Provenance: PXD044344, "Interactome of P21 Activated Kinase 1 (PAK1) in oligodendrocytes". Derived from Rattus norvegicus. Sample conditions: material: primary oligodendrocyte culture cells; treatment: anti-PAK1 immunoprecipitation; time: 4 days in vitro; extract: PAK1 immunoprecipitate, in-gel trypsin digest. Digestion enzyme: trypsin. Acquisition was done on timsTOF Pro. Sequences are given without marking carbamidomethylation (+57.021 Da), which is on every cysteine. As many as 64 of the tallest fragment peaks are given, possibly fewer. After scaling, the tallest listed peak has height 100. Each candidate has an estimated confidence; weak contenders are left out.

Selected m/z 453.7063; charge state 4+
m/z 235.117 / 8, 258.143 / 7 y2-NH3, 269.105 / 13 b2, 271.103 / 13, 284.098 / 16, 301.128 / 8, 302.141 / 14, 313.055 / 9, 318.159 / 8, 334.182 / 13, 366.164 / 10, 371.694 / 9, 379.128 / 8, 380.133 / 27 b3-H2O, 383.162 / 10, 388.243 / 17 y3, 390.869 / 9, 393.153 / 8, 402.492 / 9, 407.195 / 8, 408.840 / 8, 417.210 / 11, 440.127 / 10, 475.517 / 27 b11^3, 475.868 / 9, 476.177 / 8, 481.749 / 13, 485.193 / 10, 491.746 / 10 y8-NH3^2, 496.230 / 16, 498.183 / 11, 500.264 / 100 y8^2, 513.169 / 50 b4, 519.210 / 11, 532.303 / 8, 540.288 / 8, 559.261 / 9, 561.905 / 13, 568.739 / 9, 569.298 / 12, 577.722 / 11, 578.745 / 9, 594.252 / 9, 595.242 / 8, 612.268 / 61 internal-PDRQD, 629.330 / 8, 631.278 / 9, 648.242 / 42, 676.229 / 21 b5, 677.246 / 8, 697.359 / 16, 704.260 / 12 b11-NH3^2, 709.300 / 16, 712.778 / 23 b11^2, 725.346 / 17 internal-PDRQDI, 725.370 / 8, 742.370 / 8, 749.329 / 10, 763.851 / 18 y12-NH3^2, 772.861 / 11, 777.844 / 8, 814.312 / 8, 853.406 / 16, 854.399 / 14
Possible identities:
1) HMEDYHPDRQDIQK - 0.90
Modified residues: none; Calculated mass: 1810.8057 Da; Explained intensity: 42%; Backbone bonds with an ion: 5 of 13; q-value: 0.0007; Measured neutral mass: 1810.796 Da; Stretches of unproven order: H1-M2, E3-D4, P7-D11, I12-K14